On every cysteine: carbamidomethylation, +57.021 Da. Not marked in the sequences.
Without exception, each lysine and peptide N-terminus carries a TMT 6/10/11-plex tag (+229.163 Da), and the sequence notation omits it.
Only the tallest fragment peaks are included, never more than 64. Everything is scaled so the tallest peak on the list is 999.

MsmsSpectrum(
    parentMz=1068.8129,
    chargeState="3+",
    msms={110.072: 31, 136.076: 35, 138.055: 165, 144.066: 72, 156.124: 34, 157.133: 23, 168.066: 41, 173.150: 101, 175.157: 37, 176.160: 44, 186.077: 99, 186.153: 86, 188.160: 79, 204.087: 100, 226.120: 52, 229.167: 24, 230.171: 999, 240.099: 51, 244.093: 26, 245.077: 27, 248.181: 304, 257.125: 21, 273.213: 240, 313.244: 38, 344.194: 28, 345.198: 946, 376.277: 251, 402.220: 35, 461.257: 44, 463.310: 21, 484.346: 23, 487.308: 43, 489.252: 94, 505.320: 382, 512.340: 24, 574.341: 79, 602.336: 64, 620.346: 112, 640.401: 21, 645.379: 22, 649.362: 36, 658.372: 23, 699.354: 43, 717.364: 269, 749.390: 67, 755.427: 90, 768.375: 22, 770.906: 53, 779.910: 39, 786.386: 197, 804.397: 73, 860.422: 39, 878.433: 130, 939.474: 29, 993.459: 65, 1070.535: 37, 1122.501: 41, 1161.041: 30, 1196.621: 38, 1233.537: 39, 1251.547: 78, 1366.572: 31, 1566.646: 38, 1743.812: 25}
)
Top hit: N[Deamidated]GSLDS[Phospho]PGKQDAEDEEDEEDEK (secure, 99%)
Elemental formula: C119[13C]12H206N28[15N]3O59P
Share of listed intensity explained: 68%
Cleavages seen: 16 of 21
Precursor neutral mass: 3203.417 Da
Order not fixed by the main ion series: P7-D11, A12-E13
Annotation:
ion	m/z
tag ion	230.171
internal-QD	244.093
internal-ED	245.077
b1	345.198
y1	376.277
b2	402.220
a3	461.257
y2-18	487.308
b3	489.252
y2	505.320
internal-PGK	512.340
a4	574.341
b4	602.336
y3	620.346
internal-PGKQ	640.401
b9-98^2	649.362
internal-GKQD	658.372
b5-18	699.354
b5	717.364
y4	749.390
internal-PGKQD	755.427
b11-98^2	770.906
b6-98	786.386
y5-18	860.422
y5	878.433
y6	993.459
y7	1122.501
y16^2	1161.041
y8-18	1233.537
y8	1251.547
y9	1366.572
y11	1566.646

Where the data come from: The origin of the sample is Mus musculus. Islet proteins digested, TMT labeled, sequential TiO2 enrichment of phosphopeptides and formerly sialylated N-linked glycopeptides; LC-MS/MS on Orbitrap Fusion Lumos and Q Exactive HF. Recorded for this sample: strain: C57BL/6J; material: pancreatic islets.